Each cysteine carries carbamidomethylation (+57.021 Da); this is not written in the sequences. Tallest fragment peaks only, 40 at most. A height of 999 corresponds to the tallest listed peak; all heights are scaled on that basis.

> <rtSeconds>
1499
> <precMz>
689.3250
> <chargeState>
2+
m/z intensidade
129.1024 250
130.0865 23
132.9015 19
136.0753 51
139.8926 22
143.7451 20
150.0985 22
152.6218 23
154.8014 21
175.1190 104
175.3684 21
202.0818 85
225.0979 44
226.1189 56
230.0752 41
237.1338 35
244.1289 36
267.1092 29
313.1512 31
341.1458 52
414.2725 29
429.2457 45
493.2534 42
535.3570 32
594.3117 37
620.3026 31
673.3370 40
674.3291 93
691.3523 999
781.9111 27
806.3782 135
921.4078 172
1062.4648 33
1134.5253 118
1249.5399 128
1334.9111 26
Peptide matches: {"KDNVDDPTGNFR": 0.99}
Mods: none | Calculated mass: 1376.6321 Da | Share of listed intensity explained: 71% | Cleavages seen: 7 of 11 | Neutral mass: 1376.635 Da
Peak assignments: 175.1190 y1, 493.2534 y4, 691.3523 y6, 806.3782 y7, 921.4078 y8, 1134.5253 y10, 1249.5399 y11, 244.1289 b2, 673.3370 y6-H2O, 674.3291 y6-NH3, 226.1189 b2-H2O, 341.1458 b3-NH3, 202.0818 int DN-CO, 230.0752 int DN

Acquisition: Organism(s): Homo sapiens. The sample: strain: HCA2-hTert; material: primary fibroblasts; genotype: wild type; treatment: heavy SILAC labeling (13C6 Arg, 13C6 Lys); time: 0 days of labeling; medium: SILAC MEM with 15% dialyzed FBS; setting: confluent quiescent culture. The fragmentation method was HCD.